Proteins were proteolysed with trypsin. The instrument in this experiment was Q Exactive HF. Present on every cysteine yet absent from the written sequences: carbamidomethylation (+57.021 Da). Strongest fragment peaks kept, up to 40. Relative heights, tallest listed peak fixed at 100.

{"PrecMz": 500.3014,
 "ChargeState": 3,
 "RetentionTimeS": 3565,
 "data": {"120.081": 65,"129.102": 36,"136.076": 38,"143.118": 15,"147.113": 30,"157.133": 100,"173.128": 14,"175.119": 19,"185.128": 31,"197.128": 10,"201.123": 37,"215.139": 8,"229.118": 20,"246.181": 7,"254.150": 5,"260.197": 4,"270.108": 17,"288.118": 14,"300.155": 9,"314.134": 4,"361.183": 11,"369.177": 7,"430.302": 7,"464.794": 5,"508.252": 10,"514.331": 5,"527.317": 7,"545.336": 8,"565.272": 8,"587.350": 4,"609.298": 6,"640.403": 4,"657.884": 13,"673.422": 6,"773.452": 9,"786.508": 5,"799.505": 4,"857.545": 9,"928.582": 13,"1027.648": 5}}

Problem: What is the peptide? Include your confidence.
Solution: ALDATVAAIKDALVK (very strong)

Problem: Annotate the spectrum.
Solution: y1-H2O = 129.102, y1 = 147.113, a2 = 157.133, internal TV-CO = 173.128, b2 = 185.128, internal TV = 201.123, internal LD = 229.118, y2 = 246.181, internal DAT-H2O = 270.108, internal DAT = 288.118, b3 = 300.155, y4 = 430.302, y9++ = 464.794, y10++ = 514.331, y5-H2O = 527.317, y13++ = 657.884, y6 = 673.422, y7 = 786.508, y8 = 857.545, y9 = 928.582, y10 = 1027.648